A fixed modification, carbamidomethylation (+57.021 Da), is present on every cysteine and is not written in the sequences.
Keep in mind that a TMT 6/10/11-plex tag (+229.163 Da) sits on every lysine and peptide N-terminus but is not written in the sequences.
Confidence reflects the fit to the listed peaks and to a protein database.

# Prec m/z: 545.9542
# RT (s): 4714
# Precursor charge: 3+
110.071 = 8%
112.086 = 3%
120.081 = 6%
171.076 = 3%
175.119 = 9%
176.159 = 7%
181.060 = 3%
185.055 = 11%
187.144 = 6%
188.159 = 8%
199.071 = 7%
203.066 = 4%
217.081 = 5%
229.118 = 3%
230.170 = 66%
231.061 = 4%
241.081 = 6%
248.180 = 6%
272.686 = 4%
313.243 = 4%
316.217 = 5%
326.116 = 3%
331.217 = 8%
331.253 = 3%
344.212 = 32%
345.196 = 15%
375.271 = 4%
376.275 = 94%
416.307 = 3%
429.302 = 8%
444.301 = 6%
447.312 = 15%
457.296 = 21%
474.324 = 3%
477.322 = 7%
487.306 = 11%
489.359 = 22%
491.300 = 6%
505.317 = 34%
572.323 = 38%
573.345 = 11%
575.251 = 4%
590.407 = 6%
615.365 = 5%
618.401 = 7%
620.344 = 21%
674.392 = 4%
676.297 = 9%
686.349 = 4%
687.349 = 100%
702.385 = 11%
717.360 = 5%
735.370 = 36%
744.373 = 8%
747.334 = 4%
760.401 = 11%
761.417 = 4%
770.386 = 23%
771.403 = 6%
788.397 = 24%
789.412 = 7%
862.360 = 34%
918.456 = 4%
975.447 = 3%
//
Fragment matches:
m/z 376.28: y1 +K
m/z 505.32: y2 +E
m/z 620.34: y3 +D
m/z 735.37: y4 +D
m/z 344.21: b1 +N
m/z 457.30: b2 +L
m/z 572.32: b3 +D
m/z 687.35: b4 +D
m/z 788.40: b5 +T
m/z 487.31: y2-H2O
m/z 717.36: y4-H2O
m/z 770.39: b5-H2O
m/z 316.22: a1
m/z 429.30: a2
m/z 760.40: a5
m/z 199.07: int(DT-H2O)
m/z 203.07: int(DD-CO)
m/z 217.08: int(DT)
m/z 229.12: int(LD)
m/z 231.06: int(DD)
m/z 230.17: whole tag
Top candidate: NLDDTIDDEK [0.99]
Modified residues: only the fixed ones | Elemental formula: C63[13C]8H116N14[15N]2O27 | Theoretical neutral mass: 1634.8405 Da | Error: +0.2 ppm | Precursor neutral mass: 1634.841 Da

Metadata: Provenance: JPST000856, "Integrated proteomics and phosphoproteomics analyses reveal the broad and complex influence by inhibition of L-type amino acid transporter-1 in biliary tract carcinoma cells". This sample is of Homo sapiens origin. Experimental condition: strain: KKU-100; material: biliary tract cancer cells; extract: whole proteome. The proteins underwent trypsin digestion. Measurements were performed with Q Exactive as the instrument.